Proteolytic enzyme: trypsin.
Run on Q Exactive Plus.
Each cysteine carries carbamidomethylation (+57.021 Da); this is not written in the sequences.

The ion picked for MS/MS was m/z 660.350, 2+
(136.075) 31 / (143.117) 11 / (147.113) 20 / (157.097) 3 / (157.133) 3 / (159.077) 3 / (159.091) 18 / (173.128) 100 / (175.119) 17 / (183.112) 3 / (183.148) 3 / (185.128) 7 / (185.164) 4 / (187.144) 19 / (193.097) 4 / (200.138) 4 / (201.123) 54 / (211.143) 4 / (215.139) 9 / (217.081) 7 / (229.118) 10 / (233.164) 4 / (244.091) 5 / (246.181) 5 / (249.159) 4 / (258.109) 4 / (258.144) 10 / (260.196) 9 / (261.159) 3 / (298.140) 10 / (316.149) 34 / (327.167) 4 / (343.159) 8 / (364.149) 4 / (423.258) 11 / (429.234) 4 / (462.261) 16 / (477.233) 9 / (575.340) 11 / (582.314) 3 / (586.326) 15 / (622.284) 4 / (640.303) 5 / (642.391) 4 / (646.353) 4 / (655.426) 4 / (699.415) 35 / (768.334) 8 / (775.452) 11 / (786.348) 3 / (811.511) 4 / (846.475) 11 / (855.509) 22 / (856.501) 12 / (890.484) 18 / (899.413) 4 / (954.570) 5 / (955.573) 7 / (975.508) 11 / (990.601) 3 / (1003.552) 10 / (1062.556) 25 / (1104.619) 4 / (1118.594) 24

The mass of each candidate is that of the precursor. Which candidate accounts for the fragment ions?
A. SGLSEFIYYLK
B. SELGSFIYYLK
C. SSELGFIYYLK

Answer: A, SGLSEFIYYLK. For the b and y ions, the match counts are 9 for A, 7 for B and 6 for C.

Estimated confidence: almost certain, 99%
Matched peaks: 136.075 = Imm-Y, 147.113 = y1, 258.144 = b3, 260.196 = y2, 327.167 = b4-H2O, 364.149 = internal-SEF, 423.258 = y3, 477.233 = internal-LSEF, 586.326 = y4, 699.415 = y5, 846.475 = y6, 975.508 = y7, 1062.556 = y8